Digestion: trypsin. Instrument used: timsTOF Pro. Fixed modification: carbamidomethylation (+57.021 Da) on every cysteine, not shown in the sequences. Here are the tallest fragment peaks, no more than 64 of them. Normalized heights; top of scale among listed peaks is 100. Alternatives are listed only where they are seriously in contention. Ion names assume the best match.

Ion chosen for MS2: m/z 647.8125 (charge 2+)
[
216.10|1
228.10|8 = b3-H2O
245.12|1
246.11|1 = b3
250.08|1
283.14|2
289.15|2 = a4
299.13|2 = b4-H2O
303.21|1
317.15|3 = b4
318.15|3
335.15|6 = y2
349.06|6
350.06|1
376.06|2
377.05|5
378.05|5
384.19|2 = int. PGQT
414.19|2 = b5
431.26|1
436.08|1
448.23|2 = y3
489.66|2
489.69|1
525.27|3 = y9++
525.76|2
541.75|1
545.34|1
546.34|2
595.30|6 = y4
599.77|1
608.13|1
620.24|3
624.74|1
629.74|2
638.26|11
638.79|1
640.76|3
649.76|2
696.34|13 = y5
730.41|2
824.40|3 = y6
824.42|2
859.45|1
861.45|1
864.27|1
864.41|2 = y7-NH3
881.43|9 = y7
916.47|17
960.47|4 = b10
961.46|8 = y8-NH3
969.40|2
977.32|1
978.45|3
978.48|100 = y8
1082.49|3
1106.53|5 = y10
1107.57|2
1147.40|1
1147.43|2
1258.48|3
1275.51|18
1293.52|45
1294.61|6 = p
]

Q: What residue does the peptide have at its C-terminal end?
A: R, that is, arginine.

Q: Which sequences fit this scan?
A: STGAPGQTFICR - 90%; STGAPGQTFLCR - 10%
The I/L forms fit the peaks equally well.

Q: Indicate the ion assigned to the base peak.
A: m/z 978.48 is y8: the last 8 residues (PGQTFICR), charge 1+.